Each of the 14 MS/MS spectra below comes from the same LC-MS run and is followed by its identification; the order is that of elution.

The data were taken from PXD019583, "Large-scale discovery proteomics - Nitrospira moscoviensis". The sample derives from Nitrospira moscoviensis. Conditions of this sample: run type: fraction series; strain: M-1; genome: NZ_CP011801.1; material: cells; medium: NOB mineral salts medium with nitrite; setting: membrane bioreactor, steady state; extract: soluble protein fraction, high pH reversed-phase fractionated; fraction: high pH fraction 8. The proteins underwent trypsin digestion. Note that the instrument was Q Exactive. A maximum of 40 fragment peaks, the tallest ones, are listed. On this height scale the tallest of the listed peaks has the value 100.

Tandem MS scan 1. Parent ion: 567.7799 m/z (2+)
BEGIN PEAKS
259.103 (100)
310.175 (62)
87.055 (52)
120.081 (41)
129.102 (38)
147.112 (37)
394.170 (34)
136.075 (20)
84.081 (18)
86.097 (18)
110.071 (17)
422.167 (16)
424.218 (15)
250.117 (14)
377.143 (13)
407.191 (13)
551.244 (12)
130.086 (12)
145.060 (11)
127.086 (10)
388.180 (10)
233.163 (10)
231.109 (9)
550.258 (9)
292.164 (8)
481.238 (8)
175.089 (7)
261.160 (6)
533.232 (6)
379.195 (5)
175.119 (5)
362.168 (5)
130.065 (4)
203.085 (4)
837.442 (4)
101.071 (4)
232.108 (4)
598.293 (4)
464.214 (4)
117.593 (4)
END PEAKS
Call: FLEFHANEK
Estimated confidence: high
Mods: none | Molecular formula: C53H75N13O15 | Matched intensity: 38% | Protein's organism: Nitrospira moscoviensis
Matched peaks: {"immonium K-NH3": 84.081, "immonium L/I": 86.097, "immonium N": 87.055, "immonium H": 110.071, "immonium F": 120.081, "y1-H2O": 129.102, "y1-NH3": 130.086, "y1": 147.112, "a2": 233.163, "b2": 261.160, "y5": 598.293}

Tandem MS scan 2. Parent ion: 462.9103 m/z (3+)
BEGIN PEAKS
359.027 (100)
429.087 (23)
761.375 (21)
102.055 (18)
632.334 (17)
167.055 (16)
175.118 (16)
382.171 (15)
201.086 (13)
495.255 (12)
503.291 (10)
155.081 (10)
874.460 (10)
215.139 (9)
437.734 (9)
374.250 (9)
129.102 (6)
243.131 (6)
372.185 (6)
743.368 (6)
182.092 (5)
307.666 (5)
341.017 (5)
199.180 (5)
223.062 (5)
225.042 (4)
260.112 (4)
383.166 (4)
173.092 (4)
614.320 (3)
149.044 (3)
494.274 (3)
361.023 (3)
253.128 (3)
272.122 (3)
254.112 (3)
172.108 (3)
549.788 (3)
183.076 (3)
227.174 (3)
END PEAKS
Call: QAAEILEEEAKR
Estimated confidence: very high
Mods: none | Molecular formula: C58H99N17O22 | Matched intensity: 45% | Protein's organism: Nitrospira moscoviensis
Matched peaks: {"immonium E": 102.055, "a2": 172.108, "y1": 175.118, "b2-H2O": 182.092, "b2-NH3": 183.076, "b3-H2O": 253.128, "b3-NH3": 254.112, "int(AAE)": 272.122, "y5-H2O++": 307.666, "y6-H2O++": 372.185, "y3": 374.250, "b4-H2O": 382.171, "y7++": 437.734, "y8++": 494.274, "b5-H2O": 495.255, "y4": 503.291, "y9-H2O++": 549.788, "y5-H2O": 614.320, "y5": 632.334, "y6-H2O": 743.368, "y6": 761.375, "y7": 874.460}

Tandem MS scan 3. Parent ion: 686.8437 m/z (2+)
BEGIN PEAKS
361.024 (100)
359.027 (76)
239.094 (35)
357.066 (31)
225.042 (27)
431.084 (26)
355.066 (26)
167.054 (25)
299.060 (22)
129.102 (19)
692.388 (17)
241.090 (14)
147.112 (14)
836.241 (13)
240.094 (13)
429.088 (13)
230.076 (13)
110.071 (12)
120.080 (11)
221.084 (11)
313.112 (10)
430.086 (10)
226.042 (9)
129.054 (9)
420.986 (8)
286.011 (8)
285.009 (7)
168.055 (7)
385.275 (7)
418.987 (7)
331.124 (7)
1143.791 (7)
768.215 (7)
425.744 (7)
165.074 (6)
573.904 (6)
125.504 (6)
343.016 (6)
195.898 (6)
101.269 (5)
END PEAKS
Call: NDTVNHPTLSFK
Estimated confidence: high
Mods: none | Molecular formula: C60H93N17O20 | Matched intensity: 15% | Protein's organism: Nitrospira moscoviensis
Matched peaks: {"immonium H": 110.071, "immonium F": 120.080, "y1-H2O": 129.102, "y1": 147.112, "b2": 230.076, "b3-H2O": 313.112, "b3": 331.124, "y6": 692.388}

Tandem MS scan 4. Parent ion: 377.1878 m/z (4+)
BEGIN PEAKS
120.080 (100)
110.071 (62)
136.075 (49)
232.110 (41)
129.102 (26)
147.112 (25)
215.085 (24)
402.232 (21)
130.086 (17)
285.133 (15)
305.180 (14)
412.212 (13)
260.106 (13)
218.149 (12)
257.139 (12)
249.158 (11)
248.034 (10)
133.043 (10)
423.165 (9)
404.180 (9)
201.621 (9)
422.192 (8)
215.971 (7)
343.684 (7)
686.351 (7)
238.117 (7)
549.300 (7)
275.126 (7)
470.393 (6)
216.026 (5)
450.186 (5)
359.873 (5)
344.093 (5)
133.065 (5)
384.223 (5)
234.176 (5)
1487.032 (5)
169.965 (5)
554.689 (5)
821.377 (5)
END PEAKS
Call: C[+57.0215]VYLFHHFPSAK
Estimated confidence: very high
Mods: carbamidomethylation on C1 | Molecular formula: C72H100N18O16S | Matched intensity: 80% | Protein's organism: Nitrospira moscoviensis
Matched peaks: {"immonium H": 110.071, "immonium F": 120.080, "y1-H2O": 129.102, "y1-NH3": 130.086, "a1": 133.043, "immonium Y": 136.075, "y1": 147.112, "y4++": 201.621, "y2": 218.149, "a2": 232.110, "int(FH-CO)": 257.139, "b2": 260.106, "int(HH)": 275.126, "int(FH)": 285.133, "y3": 305.180, "y6++": 343.684, "y4-H2O": 384.223, "y4": 402.232, "y7++": 412.212, "int(FHH)": 422.192, "b3": 423.165, "y5": 549.300, "y6": 686.351}

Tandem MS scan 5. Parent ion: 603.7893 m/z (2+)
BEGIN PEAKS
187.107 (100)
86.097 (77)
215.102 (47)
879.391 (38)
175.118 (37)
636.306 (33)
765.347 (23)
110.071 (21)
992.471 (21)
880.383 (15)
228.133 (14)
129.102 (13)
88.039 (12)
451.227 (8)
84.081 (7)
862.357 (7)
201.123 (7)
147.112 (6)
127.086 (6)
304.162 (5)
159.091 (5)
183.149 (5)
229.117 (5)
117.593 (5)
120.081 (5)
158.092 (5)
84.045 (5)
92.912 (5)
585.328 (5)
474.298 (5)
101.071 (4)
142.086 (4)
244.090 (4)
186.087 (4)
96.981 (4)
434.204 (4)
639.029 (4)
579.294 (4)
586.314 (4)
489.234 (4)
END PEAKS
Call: DVLNEGQFER
Estimated confidence: very high
Mods: none | Molecular formula: C51H79N15O19 | Matched intensity: 77% | Protein's organism: Nitrospira moscoviensis
Matched peaks: {"immonium E-H2O": 84.045, "immonium L/I": 86.097, "a1": 88.039, "immonium Q": 101.071, "immonium F": 120.081, "y1-NH3": 158.092, "y1": 175.118, "int(GQ)": 186.087, "a2": 187.107, "b2": 215.102, "int(LN)": 228.133, "int(NE)": 244.090, "y2": 304.162, "y3-NH3": 434.204, "y3": 451.227, "y5": 636.306, "y6": 765.347, "y7-NH3": 862.357, "y7": 879.391, "y8": 992.471}

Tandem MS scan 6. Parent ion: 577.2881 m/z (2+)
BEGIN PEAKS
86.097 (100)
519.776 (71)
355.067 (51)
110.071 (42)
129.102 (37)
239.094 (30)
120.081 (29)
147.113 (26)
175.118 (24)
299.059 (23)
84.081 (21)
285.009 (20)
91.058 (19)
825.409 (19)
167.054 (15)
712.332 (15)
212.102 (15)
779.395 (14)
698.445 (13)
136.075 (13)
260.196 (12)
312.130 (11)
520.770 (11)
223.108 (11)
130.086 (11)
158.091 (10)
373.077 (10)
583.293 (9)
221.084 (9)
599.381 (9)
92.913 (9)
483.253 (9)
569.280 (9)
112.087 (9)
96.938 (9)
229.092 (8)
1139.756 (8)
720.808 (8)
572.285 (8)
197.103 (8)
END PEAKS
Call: DGRLEFNFR
Estimated confidence: very high
Mods: none | Molecular formula: C51H76N16O15 | Matched intensity: 38% | Protein's organism: Nitrospira moscoviensis
Matched peaks: {"immonium L/I": 86.097, "immonium R-NH3": 112.087, "immonium F": 120.081, "y1-NH3": 158.091, "y1": 175.118, "b3-NH3": 312.130, "y8++": 519.776, "y4": 583.293, "y5": 712.332, "y6": 825.409}

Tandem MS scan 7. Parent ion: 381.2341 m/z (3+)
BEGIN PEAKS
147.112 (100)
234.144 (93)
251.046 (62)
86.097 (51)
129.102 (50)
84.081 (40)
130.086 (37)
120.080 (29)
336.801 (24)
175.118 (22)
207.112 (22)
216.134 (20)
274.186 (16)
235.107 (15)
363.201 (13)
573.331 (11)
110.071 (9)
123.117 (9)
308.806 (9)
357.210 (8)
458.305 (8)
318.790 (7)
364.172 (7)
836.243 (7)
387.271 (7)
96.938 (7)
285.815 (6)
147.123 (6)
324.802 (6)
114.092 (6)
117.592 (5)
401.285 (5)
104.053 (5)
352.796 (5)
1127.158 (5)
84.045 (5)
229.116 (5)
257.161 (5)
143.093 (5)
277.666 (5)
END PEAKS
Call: LKDIVDAIVR
Estimated confidence: very high
Mods: none | Molecular formula: C51H92N14O15 | Matched intensity: 22% | Protein's organism: Nitrospira moscoviensis
Matched peaks: {"immonium K-NH3": 84.081, "immonium L/I": 86.097, "y1": 175.118, "y2-NH3": 257.161, "y2": 274.186, "b3": 357.210, "y3": 387.271, "y4": 458.305, "y5": 573.331}

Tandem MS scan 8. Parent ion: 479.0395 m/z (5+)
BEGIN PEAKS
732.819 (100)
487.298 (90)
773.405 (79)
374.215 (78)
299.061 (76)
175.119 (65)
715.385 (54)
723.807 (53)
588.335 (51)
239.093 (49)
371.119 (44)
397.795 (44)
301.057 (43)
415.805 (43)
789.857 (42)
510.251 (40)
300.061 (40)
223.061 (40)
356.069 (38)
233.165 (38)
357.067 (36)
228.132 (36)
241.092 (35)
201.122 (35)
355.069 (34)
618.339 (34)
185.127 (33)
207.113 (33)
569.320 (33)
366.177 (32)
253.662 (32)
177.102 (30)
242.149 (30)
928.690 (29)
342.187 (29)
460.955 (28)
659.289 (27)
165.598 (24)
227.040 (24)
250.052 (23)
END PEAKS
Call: VMEQHHFHSTTELVPMLAQR
Estimated confidence: high
Mods: none | Molecular formula: C104H163N31O30S2 | Matched intensity: 31% | Protein's organism: Nitrospira moscoviensis
Matched peaks: {"y1": 175.119, "int(PML)": 342.187, "y3": 374.215, "y4": 487.298, "y5": 618.339, "b11-H2O++": 659.289, "y6": 715.385, "b12-H2O++": 723.807, "b12++": 732.819}

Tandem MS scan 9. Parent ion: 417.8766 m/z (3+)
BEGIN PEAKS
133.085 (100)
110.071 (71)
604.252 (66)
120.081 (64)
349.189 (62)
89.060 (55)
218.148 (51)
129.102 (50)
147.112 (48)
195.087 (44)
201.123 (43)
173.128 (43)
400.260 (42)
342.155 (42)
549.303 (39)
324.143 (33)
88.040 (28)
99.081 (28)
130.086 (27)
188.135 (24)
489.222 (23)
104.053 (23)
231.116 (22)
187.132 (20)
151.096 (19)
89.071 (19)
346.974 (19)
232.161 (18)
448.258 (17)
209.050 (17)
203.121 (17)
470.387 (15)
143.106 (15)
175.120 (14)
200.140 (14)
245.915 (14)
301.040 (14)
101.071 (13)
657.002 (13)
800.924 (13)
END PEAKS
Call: HGFFDVTVMAK
Estimated confidence: very high
Mods: none | Molecular formula: C58H86N14O15S | Matched intensity: 60% | Protein's organism: Nitrospira moscoviensis
Matched peaks: {"immonium D": 88.040, "immonium M": 104.053, "immonium H": 110.071, "immonium F": 120.081, "y1-H2O": 129.102, "y1-NH3": 130.086, "y1": 147.112, "b2": 195.087, "y2-H2O": 200.140, "y2-NH3": 201.123, "int(VM-CO)": 203.121, "y2": 218.148, "int(VM)": 231.116, "b3-H2O": 324.143, "b3": 342.155, "y3": 349.189, "y4": 448.258, "b4": 489.222, "y5": 549.303, "b5": 604.252}

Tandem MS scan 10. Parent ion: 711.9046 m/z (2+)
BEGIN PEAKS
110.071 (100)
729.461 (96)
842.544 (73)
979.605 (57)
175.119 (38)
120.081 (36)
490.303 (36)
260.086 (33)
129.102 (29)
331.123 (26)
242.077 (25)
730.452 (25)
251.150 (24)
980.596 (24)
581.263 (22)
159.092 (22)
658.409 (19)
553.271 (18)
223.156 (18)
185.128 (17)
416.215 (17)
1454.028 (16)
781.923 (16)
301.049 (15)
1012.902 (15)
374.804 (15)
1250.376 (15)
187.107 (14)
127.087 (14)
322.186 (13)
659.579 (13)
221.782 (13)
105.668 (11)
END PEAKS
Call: GSDALHLASALVLR
Estimated confidence: high
Mods: none | Molecular formula: C62H107N19O19 | Matched intensity: 64% | Protein's organism: Nitrospira moscoviensis
Matched peaks: {"immonium H": 110.071, "y1": 175.119, "int(AL)": 185.128, "int(LH-CO)": 223.156, "b3-H2O": 242.077, "int(LH)": 251.150, "b3": 260.086, "int(ALH)": 322.186, "b4": 331.123, "y9++": 490.303, "a6": 553.271, "b6": 581.263, "y7": 729.461, "y8": 842.544, "y9": 979.605}

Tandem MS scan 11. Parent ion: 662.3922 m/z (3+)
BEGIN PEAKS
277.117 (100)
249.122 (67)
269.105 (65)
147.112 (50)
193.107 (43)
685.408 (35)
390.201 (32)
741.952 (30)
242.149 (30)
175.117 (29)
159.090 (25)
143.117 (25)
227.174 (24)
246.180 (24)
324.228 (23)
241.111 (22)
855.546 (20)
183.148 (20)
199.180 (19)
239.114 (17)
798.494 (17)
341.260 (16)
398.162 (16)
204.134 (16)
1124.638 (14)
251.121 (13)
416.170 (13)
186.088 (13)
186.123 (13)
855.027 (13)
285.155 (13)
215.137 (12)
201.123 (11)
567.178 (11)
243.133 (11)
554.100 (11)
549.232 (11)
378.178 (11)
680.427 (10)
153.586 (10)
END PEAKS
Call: FELLIGSQRPLLLSATVK
Estimated confidence: high
Mods: none | Molecular formula: C92H157N23O25 | Matched intensity: 42% | Protein's organism: Nitrospira moscoviensis
Matched peaks: {"y1": 147.112, "y4-NH3++": 201.123, "y2": 246.180, "a2": 249.122, "b2": 277.117, "int(PLL)": 324.228, "b3": 390.201, "y13++": 685.408, "y14++": 741.952, "y15++": 798.494, "y16++": 855.027}

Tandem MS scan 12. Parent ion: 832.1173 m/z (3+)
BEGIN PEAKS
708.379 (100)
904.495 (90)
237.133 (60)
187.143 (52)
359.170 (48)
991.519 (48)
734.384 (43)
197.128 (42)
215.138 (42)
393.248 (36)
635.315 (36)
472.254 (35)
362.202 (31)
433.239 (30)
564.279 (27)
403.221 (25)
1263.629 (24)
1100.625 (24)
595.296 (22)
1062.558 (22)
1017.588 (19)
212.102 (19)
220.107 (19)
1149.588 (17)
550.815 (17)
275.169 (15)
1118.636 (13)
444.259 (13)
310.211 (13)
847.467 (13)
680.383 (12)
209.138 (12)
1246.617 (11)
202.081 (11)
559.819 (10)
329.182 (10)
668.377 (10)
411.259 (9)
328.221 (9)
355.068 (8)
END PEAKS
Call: VHPNFIPVITLNSASGIVAMASGAK
Estimated confidence: very high
Mods: none | Molecular formula: C112H184N30O32S | Matched intensity: 92% | Protein's organism: Nitrospira moscoviensis
Matched peaks: {"int(IT-CO)": 187.143, "int(PV)": 197.128, "int(NS)": 202.081, "a2": 209.138, "int(PN)": 212.102, "int(IT)": 215.138, "b2": 237.133, "y3": 275.169, "int(IPV)": 310.211, "int(ITL)": 328.221, "int(TLN)": 329.182, "int(PNF)": 359.170, "y4": 362.202, "b7++": 403.221, "int(PVIT)": 411.259, "y5": 433.239, "int(PNFI)": 472.254, "b10-H2O++": 550.815, "b10++": 559.819, "y6": 564.279, "b5": 595.296, "y7": 635.315, "int(PNFIPV)": 668.377, "a6": 680.383, "b6": 708.379, "y8": 734.384, "y9": 847.467, "b8": 904.495, "y11": 991.519, "b9": 1017.588, "y12": 1062.558, "b10-H2O": 1100.625, "b10": 1118.636, "y13": 1149.588, "y14": 1263.629}

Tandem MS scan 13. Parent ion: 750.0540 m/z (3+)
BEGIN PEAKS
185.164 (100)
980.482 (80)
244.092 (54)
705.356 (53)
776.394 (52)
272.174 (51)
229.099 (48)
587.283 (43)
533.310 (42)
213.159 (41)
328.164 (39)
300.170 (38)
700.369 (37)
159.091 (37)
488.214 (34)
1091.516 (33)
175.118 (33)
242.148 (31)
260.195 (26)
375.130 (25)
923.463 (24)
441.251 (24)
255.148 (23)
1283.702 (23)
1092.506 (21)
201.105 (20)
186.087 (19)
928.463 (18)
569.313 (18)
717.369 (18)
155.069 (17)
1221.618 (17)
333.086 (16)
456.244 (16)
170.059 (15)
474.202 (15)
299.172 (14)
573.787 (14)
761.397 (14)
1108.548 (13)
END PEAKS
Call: VIDGAMLPMVLQGFAGDC[+57.0215]LLK
Estimated confidence: very high
Mods: carbamidomethylation on C18 | Molecular formula: C100H166N24O28S3 | Matched intensity: 66% | Protein's organism: Nitrospira moscoviensis
Matched peaks: {"a2": 185.164, "int(PM-CO)": 201.105, "b2": 213.159, "int(PM)": 229.099, "int(LQ)": 242.148, "int(DGA)": 244.092, "y2": 260.195, "int(GDC[+57.0215])": 333.086, "int(DGAM)": 375.130, "int(LPMV)": 441.251, "b5": 456.244, "y4": 533.310, "b6": 587.283, "b7": 700.369, "y6": 705.356, "y13-H2O++": 717.369, "y7": 776.394, "y8": 923.463, "b9": 928.463, "y9": 980.482, "y10-NH3": 1091.516, "y10": 1108.548, "y11": 1221.618}
Apparently also in the isolation window: AGGILAELEIPYELLVVSAHR, charge 3, m/z 750.75; its peaks: y1 175.118, b3 186.087, b4 299.172, y5 569.313, y11 1283.702

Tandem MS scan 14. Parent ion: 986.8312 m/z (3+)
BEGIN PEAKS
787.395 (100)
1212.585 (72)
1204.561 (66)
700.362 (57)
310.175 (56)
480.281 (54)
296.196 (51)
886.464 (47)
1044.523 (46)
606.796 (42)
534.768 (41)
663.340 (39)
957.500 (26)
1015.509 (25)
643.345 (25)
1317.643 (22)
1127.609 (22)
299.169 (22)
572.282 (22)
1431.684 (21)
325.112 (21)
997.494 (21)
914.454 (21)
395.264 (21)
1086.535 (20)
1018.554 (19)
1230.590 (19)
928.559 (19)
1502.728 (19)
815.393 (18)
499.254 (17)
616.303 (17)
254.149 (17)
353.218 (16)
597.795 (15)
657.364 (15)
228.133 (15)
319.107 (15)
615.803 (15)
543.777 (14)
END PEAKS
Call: VPVVFDQETAGSLLANLC[+57.0215]SAVSGYGLYK
Estimated confidence: very high
Mods: carbamidomethylation on C18 | Molecular formula: C133H208N32O42S | Matched intensity: 71% | Protein's organism: Nitrospira moscoviensis
Matched peaks: {"int(NL)": 228.133, "b3": 296.196, "int(LAN)": 299.169, "y2": 310.175, "int(C[+57.0215]SA)": 319.107, "b4": 395.264, "y4": 480.281, "y5": 643.345, "b6": 657.364, "y6": 700.362, "y7": 787.395, "y8": 886.464, "b8": 914.454, "y9": 957.500, "b9-H2O": 997.494, "b9": 1015.509, "y10": 1044.523, "b10": 1086.535, "y11": 1204.561, "b12-H2O": 1212.585, "b12": 1230.590, "y12": 1317.643, "y13": 1431.684, "y14": 1502.728}